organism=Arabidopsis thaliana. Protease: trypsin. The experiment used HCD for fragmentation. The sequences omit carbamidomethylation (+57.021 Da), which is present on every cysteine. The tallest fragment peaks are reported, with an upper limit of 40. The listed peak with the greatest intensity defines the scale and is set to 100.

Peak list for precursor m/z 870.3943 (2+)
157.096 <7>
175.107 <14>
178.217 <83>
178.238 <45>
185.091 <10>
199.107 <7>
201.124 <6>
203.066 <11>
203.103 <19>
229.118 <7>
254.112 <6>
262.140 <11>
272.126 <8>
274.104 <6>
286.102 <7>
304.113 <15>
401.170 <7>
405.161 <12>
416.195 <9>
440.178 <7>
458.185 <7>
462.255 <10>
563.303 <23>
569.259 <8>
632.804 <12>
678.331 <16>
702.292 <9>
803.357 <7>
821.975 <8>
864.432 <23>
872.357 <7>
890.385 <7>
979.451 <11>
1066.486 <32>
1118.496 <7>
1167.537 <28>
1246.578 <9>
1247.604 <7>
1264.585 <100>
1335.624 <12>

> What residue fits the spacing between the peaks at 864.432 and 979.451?
The gap equals 115.019 and corresponds to aspartate (D), which has a residue mass of 115.027.

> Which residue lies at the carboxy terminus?
K, lysine.

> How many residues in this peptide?
The peptide is 17 residues long.

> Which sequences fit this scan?
TTSDAPTSDSVDTSIDK
Assignment confidence: 99%

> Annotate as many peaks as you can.
* 262.140 = y2
* 462.255 = y4
* 563.303 = y5
* 678.331 = y6
* 864.432 = y8
* 979.451 = y9
* 1066.486 = y10
* 1167.537 = y11
* 1264.585 = y12
* 632.804 = y12^2
* 1335.624 = y13
* 203.103 = b2
* 405.161 = b4
* 1246.578 = y12-18
* 185.091 = b2-18
* 272.126 = b3-18
* 458.185 = b5-18
* 175.107 = a2
* 199.107 = internal-PT
* 201.124 = internal-SI
* 203.066 = internal-SD
* 229.118 = internal-ID
* 274.104 = internal-SDA
* 286.102 = internal-TSD-18
* 304.113 = internal-TSD

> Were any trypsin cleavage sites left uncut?
Missed sites: 0.

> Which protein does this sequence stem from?
Eukaryotic translation initiation factor 4G (EIF4G, Q76E23), residues 680 to 696 (other genes whose proteins hold it: 3).

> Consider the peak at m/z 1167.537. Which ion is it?
The signal at m/z 1167.537 corresponds to y11, namely the last 11 residues (TSDSVDTSIDK), charge 1+.